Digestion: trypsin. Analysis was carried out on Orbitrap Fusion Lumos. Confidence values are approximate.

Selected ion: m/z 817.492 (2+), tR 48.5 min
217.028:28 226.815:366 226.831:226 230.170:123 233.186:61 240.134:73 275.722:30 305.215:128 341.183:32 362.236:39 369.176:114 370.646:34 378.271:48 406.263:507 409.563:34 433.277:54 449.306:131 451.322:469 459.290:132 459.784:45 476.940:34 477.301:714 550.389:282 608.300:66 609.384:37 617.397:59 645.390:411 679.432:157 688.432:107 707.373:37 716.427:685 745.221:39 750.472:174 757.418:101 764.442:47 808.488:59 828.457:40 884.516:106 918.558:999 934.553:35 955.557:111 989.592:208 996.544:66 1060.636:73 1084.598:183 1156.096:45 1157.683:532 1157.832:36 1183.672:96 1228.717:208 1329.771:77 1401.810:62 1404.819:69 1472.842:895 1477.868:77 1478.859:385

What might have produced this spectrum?
(tmtpro)-TAPAAPAAEVK(tmtpro) [99%]

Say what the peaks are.
internal-APA (240.134); whole tag (305.215); internal-PAAE (369.176); a1 (378.271); b1 (406.263); a2 (449.306); y1 (451.322); b2-18 (459.290); y6(2+) (459.784); b2 (477.301); y2 (550.389); a4 (617.397); b4 (645.390); y3 (679.432); a5 (688.432); b5 (716.427); y4 (750.472); p-18(2+) (808.488); b7 (884.516); y6 (918.558); b8 (955.557); y7 (989.592); y8 (1060.636); b9 (1084.598); y9 (1157.683); b10 (1183.672); y10 (1228.717)

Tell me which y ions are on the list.
y1, y2, y3, y4, y6, y7, y8, y9 and y10.